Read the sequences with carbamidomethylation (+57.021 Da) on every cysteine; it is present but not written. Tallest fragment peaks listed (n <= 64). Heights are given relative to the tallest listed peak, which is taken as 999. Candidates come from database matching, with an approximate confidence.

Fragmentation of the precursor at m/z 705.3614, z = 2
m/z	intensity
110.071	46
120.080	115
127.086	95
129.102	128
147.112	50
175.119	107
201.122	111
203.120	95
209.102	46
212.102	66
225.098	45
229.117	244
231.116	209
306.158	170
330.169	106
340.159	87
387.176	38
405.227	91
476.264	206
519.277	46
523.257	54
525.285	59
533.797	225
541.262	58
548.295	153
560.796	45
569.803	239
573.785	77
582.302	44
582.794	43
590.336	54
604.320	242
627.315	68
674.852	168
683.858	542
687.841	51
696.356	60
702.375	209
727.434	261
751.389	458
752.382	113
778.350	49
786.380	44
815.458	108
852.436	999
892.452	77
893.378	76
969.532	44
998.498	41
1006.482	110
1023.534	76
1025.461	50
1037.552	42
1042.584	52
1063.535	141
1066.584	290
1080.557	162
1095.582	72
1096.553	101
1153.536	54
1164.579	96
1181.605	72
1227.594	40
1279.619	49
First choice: LDTGK[Carbamyl]TFQAVMR
Certainty: highly likely
Modified residues: carbamylation on K5
Formula: C60H100N18O19S
Mass error: -3.6 ppm
Intensity explained: 48%
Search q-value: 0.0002
Residues the ladder does not order: L1-D2
Fragment annotation:
120.080,imm(F)
175.119,y1+
201.122,a2+
203.120,int. VM-CO
229.117,b2+
231.116,int. VM
306.158,y2+
330.169,b3+
405.227,y3+
476.264,y4+
541.262,b5-NH3+
582.302,y10-H2O++
582.794,y10-NH3++
604.320,y5+
696.356,p-H2O++
751.389,y6+
852.436,y7+
1023.534,y8+
1063.535,y9-NH3+
1080.557,y9+
1164.579,y10-NH3+
1181.605,y10+
1279.619,y11-NH3+

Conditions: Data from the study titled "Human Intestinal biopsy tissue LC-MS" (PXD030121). The sample under study is from Homo sapiens. Sample details: material: colon biopsy tissue; clinical group: severe ulcerative colitis; treatment: none (no infliximab history). Enzymatic digestion was performed using trypsin. Fragmentation was carried out by HCD, with Orbitrap Exploris 480 as the instrument.